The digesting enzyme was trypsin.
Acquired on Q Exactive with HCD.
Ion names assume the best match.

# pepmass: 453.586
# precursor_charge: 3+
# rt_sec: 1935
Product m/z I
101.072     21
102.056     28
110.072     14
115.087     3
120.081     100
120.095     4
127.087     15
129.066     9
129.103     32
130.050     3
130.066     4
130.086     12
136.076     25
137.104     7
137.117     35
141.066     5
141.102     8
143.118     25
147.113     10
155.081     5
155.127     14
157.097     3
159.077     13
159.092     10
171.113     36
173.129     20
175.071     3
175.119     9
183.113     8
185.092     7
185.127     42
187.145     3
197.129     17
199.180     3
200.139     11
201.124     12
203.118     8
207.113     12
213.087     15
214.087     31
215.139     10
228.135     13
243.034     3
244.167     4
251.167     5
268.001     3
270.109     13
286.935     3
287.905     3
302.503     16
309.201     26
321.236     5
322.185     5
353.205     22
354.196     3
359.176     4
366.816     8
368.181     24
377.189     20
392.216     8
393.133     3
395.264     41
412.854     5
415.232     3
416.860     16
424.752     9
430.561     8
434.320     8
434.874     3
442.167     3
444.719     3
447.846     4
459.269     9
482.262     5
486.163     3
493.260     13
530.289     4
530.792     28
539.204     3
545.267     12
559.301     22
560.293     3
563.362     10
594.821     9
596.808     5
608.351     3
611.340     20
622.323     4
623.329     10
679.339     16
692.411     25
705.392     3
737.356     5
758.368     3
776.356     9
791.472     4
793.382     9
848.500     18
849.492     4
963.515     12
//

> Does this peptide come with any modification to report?
Yes, the peptide bears a heavy SILAC label on K12 and a heavy SILAC label on R13.

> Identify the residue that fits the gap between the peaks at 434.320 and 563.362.
Gap: 129.042 | Match: glutamate (E) | Residue mass: 129.043

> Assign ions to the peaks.
y1+ = 185.127; b2+ = 171.113; imm E = 102.056; y9++ = 530.792; y5+ = 692.411; a2+ = 143.118; y10++ = 559.301; y7+ = 848.500; int. GPD = 270.109; y8+ = 963.515; y4+ = 563.362; y12++ = 623.329; y7++ = 424.752; y11++ = 594.821; y3+ = 434.320; y2+ = 321.236; y8++ = 482.262; y6+ = 791.472

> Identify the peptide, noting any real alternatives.
  LGAGPDGVEEIK[Label:13C(6)15N(2)]R[Label:13C(6)15N(4)] [0.99]